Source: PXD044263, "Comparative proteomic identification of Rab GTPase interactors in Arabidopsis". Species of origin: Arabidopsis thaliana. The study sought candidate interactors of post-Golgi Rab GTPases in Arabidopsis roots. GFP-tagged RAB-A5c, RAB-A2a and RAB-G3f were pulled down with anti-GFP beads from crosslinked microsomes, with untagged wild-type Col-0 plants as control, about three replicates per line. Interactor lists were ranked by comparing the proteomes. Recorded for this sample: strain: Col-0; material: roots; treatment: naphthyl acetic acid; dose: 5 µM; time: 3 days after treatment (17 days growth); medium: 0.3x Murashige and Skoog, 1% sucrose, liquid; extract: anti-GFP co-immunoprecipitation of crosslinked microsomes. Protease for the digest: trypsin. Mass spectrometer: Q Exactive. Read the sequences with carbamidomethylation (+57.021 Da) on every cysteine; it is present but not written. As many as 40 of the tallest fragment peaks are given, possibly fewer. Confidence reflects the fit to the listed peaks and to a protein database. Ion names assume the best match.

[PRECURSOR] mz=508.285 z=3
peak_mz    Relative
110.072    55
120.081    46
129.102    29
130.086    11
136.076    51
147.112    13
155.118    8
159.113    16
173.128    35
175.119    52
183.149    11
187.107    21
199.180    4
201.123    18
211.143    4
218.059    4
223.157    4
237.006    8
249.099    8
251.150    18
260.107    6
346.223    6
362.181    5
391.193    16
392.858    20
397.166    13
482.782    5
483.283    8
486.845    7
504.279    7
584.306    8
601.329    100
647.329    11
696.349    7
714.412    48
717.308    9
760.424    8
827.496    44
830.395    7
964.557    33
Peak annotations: y1 = 175.119, y3 = 391.193, y4 = 504.279, y5 = 601.329, y6 = 714.412, y7 = 827.496, y8 = 964.557, y8++ = 482.782, b2 = 201.123, b6 = 696.349, y5-NH3 = 584.306, a2 = 173.128, internal SV-CO = 159.113, internal LP-CO = 183.149, internal SV = 187.107, internal LP = 211.143, internal HL-CO = 223.157, internal HL = 251.150, internal MQ = 260.107, internal MQH = 397.166, Imm-H = 110.072
ID: LSVMQHLLPLSER (almost certain)
Modified residues: none
Intensity explained: 67%
Observed mass: 1521.833 Da